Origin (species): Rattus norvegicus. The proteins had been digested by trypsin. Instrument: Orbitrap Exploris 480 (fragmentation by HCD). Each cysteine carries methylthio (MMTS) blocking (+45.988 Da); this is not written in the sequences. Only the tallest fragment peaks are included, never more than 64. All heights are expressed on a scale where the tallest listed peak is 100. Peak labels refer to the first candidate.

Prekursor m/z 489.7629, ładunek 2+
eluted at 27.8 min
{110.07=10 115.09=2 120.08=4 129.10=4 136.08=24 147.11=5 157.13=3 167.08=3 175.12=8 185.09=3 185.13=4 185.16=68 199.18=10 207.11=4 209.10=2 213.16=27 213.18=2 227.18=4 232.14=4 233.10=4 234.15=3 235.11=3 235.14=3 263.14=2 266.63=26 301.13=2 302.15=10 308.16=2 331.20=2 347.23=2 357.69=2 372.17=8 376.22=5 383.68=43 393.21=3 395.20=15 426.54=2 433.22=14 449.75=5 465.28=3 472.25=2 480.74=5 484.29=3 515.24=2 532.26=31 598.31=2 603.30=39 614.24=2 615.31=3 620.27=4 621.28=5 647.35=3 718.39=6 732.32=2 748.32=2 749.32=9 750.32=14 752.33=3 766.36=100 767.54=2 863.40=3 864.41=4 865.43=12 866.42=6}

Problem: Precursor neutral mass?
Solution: M = (m/z − 1.00728) × 2 = 977.511 Da.

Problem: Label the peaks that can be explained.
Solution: immonium H at 110.07 | immonium Y at 136.08 | y(1) at 175.12 | a(2) at 185.16 | int YA-CO at 207.11 | int AH at 209.10 | b(2) at 213.16 | y(2) at 232.14 | int YA at 235.11 | int VY-CO at 235.14 | int VY at 263.14 | y(4)^2 at 266.63 | int HY at 301.13 | y(5)^2 at 302.15 | int YAH at 372.17 | b(3) at 376.22 | y(6)^2 at 383.68 | y(3) at 395.20 | y(7)^2 at 433.22 | y(4)-NH3 at 515.24 | y(4) at 532.26 | y(5) at 603.30 | y(6) at 766.36 | y(7) at 865.43

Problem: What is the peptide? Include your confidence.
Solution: LVYAHYGR
Confidence in the match: 99%
Probably co-isolated: EMAYHLSK/2 at m/z 489.74, with y(1) at 147.11 | y(2) at 234.15 | y(3) at 347.23 | y(4) at 484.29 | y(5) at 647.35 | y(6) at 718.39